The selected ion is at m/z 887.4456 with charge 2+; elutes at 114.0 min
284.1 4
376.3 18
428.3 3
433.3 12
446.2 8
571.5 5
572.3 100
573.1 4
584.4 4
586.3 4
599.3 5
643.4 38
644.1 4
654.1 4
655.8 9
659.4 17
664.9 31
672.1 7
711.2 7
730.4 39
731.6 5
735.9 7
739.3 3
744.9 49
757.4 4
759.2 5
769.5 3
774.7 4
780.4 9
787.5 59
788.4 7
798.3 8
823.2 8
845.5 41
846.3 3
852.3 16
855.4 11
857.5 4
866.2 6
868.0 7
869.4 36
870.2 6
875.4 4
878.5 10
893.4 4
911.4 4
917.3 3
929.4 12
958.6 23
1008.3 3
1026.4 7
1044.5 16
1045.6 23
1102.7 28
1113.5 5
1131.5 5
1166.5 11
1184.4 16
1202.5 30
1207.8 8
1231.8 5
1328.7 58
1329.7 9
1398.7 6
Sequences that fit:
1. EGVC(+57.02)PEGSIDSAPVK(+229.16), probability 0.99
Precursor mass error: -2.9 ppm
Intensity explained: 70%
Cleavages seen: 12 of 14
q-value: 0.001
Precursor neutral mass: 1772.877 Da
Order not shown by the fragments: G2-V3, P13-V14
Fragment ions: 376.3 [y1], 572.3 [y3], 643.4 [y4], 730.4 [y5], 845.5 [y6], 958.6 [y7], 1045.6 [y8], 1102.7 [y9], 1231.8 [y10], 1328.7 [y11], 664.9 [y11++], 744.9 [y12++], 823.2 [y14++], 446.2 [b4], 672.1 [b6], 929.4 [b9], 1044.5 [b10], 1131.5 [b11], 1202.5 [b12], 1398.7 [b14], 655.8 [y11-H2O++], 735.9 [y12-H2O++], 428.3 [b4-H2O], 654.1 [b6-H2O], 711.2 [b7-H2O], 798.3 [b8-H2O], 911.4 [b9-H2O], 1026.4 [b10-H2O], 1113.5 [b11-H2O], 1184.4 [b12-H2O], 878.5 [p-H2O++], 731.6 [y5 iso1], 846.3 [y6 iso1], 1329.7 [y11 iso1]

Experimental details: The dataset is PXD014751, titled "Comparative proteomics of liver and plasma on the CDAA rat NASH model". The sample analysed here came from Rattus norvegicus. The sample: strain: Han Wistar (RjHan:WI); time: 12 weeks on diet; diet: CDAA and CSAA animals mixed in one TMT plex. Proteolysis: trypsin. These are CID spectra acquired on Orbitrap Fusion Lumos. Low-resolution MS/MS; allow 0.5 m/z on fragment masses.